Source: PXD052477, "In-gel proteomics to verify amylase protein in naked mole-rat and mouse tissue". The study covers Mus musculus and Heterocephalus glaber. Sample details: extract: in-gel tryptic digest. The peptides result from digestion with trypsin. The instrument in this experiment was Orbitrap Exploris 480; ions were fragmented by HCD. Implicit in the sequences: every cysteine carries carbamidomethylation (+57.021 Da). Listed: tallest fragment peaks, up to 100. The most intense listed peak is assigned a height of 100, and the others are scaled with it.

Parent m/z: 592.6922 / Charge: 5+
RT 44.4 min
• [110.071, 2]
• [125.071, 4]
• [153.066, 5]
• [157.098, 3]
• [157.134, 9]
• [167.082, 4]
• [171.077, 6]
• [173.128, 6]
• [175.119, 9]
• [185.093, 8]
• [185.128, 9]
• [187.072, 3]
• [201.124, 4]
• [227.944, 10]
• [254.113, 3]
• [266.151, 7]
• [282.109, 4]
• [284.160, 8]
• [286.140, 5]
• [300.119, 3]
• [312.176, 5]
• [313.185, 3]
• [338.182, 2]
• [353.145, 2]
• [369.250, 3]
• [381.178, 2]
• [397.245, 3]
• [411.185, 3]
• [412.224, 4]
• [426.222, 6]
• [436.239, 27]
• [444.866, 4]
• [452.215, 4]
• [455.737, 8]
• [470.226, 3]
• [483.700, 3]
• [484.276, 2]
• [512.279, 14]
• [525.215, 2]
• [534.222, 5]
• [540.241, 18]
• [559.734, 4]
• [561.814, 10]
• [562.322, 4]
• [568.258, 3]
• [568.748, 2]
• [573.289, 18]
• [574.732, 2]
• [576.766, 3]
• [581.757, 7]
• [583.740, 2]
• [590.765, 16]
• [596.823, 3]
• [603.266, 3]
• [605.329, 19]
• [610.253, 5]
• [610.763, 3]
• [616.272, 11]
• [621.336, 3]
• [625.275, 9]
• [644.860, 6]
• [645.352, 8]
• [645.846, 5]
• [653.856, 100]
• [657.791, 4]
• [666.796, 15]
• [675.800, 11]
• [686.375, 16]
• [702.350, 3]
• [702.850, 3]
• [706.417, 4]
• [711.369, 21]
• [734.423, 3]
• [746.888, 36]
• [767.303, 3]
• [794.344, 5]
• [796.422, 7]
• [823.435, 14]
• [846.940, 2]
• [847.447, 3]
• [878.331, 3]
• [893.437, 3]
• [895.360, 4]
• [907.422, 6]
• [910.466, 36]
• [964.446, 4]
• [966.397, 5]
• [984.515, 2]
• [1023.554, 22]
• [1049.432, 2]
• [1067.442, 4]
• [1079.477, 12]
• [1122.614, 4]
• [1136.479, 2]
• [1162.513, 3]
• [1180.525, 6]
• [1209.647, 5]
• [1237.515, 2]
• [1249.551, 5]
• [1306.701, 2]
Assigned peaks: y1 +R = 175.119 | y2 +H = 312.176 | y3 +N = 426.222 | y4 +F = 573.289 | y5 +L = 686.375 | y6 +H = 823.435 | y6^2+ = 412.224 | y7 +S = 910.466 | y7^2+ = 455.737 | y8 +I = 1023.554 | y8^2+ = 512.279 | y9 +V = 1122.614 | y9^2+ = 561.814 | y10 +S = 1209.647 | y10^2+ = 605.329 | y11 +P = 1306.701 | y11^2+ = 653.856 | y11^3+ = 436.239 | y12^2+ +D = 711.369 | y13^2+ +A = 746.888 | y14^2+ +V = 796.422 | y15^2+ +T = 846.940 | b2 +IA = 185.128 | b3 +Q = 313.185 | b7 = 794.344 | b8 +L = 907.422 | b9 +G = 964.446 | b10 +D = 1079.477 | b10^2+ = 540.241 | b11 +T = 1180.525 | b11^2+ = 590.765 | y7-NH3 = 893.437 | y12-NH3^2+ = 702.850 | b11-H2O = 1162.513 | b11-H2O^2+ = 581.757 | b12-H2O = 1249.551 | b12-H2O^2+ = 625.275 | b13-H2O^2+ = 675.800 | a2 = 157.134 | PS-CO internal = 157.098 | PS-H2O internal = 167.082 | TV-CO internal = 173.128 | PS internal = 185.093 | AD internal = 187.072 | TV internal = 201.124 | PSV-H2O internal = 266.151 | DPS-H2O internal = 282.109 | PSV internal = 284.160 | DLG internal = 286.140 | DPS internal = 300.119 | ISH internal = 338.182 | PSVI internal = 397.245 | PSVIS internal = 484.276 | PSVISH internal = 621.336 | Imm-H = 110.071 | y15^2+ isotope = 847.447
Best match: IAQNDHDLGDTSTVADPSVISHLFNHR (0.99)
PTMs: none
Molecular formula: C126H195N39O44
Intensity explained: 77%
Cleavages seen: 22 of 26
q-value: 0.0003
Residues the ladder does not order: I1-A2, N4-D7